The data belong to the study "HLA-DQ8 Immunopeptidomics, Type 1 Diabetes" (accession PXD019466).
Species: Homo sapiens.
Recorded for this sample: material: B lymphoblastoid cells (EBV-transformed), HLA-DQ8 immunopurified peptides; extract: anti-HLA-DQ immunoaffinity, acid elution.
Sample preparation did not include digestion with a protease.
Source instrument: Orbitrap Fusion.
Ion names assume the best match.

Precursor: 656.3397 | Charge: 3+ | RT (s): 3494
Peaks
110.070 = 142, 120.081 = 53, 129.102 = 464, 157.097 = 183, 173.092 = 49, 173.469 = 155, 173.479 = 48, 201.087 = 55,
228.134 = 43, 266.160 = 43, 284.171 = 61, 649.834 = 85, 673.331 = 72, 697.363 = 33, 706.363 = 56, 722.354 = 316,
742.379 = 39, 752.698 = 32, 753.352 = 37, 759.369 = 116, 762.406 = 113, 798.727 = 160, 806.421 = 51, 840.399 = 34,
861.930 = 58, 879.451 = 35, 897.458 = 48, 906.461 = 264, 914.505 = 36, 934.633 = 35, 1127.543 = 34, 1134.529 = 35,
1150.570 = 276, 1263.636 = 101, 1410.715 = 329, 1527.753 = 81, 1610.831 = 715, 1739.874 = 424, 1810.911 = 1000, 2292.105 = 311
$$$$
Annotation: 110.07 = imm H, 120.08 = imm F, 129.10 = a2, 157.10 = b2, 173.09 = AE-CO internal, 201.09 = AE internal, 228.13 = b3, 266.16 = y2-H2O, 284.17 = y2, 762.41 = y12++, 861.93 = y14-NH3++, 914.51 = b9, 1150.57 = y9, 1263.64 = y10, 1410.72 = y11, 1610.83 = y13, 1739.87 = y14, 1810.91 = y15
Assignment: GVAESLFLPRTDYSFHK
Match probability: 99%
Elemental formula: C91H135N23O26 | Intensity explained: 67% | Cleavages seen: 9 of 16 | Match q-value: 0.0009 | Source protein: HLA class II histocompatibility antigen, DP alpha 1 chain (HLA-DPA1, P20036) | Organism: Homo sapiens | Measured neutral mass: 1965.997 Da